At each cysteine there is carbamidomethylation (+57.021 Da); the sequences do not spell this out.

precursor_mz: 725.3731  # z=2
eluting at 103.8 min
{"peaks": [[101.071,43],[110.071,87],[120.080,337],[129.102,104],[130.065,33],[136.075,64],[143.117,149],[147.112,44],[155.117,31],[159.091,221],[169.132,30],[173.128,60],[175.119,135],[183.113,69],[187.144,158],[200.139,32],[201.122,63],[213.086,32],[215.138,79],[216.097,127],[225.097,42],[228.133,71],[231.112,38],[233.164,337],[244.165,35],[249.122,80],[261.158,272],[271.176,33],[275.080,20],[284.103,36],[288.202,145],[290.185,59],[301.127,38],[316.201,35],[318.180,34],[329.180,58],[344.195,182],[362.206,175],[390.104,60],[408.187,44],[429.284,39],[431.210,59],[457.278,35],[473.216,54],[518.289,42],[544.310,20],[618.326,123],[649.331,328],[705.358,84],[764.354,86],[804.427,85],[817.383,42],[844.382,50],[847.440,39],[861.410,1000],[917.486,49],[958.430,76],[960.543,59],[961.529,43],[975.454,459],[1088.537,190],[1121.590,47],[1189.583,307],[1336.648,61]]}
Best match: IFTLNPDMTEIR
ID confidence: firm
Chemical formula: C64H104N16O20S
Theoretical neutral mass: 1448.7334 Da
Intensity explained: 69%
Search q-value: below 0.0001
Protein: PLCL2 (MEDL_67251, A0A8S3VPE6)
Residues: 110-121
Annotated peaks: 120.080 -> Imm-F, 175.119 -> y1, 187.144 -> TL-CO internal, 200.139 -> LN-CO internal, 213.086 -> PD internal, 215.138 -> TL internal, 228.133 -> LN internal, 231.112 -> FT-H2O internal, 233.164 -> a2, 249.122 -> FT internal, 261.158 -> b2, 271.176 -> y2-NH3, 288.202 -> y2, 329.180 -> TLN internal, 344.195 -> b3-H2O, 362.206 -> b3, 431.210 -> y7++, 457.278 -> b4-H2O, 518.289 -> y4, 649.331 -> y5, 764.354 -> y6, 844.382 -> y7-NH3, 861.410 -> y7, 958.430 -> y8-NH3, 975.454 -> y8, 1088.537 -> y9, 1189.583 -> y10, 1336.648 -> y11

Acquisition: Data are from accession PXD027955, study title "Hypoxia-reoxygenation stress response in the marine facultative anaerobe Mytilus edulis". This one is from Mytilus edulis. The digesting enzyme was trypsin. Note that the instrument was Q Exactive.